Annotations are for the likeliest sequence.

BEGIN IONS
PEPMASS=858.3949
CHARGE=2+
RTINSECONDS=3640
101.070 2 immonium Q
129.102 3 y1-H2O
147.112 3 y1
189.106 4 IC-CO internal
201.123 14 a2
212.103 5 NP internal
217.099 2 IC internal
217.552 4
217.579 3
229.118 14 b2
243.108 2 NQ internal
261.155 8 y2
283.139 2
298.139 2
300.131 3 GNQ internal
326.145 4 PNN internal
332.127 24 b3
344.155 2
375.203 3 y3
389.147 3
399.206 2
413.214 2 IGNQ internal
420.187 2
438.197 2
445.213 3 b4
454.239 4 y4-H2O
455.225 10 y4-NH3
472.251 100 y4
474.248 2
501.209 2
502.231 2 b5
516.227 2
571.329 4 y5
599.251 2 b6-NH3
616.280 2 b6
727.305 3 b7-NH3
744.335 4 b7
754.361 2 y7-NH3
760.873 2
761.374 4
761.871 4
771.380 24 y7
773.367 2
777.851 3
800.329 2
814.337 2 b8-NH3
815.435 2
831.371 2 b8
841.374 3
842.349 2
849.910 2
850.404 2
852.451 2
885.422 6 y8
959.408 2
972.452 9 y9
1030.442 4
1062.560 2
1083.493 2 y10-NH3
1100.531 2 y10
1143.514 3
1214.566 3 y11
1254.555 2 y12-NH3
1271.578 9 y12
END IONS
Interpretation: DICIGNQSNPCVPNNK, 99%
PTMs: none | Molecular formula: C69H114N22O25S2 | Precursor error: -0.8 ppm | Intensity explained: 81% | Backbone bonds with an ion: 13 of 15 | Source protein: Glutamate receptor ionotropic, NMDA 2B (Grin2b, Q01097) | Neutral mass: 1714.775 Da | Order not fixed by the main ion series: D1-I2, P10-C11

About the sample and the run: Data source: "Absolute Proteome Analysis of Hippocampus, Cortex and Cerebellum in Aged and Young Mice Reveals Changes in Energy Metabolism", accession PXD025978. Species of origin: Mus musculus. Recorded for this sample: strain: C57BL/10J; extract: SDS lysate, MED FASP LysC and trypsin digest. Digestion enzyme: trypsin. Which instrument and fragmentation? Q Exactive HF and HCD.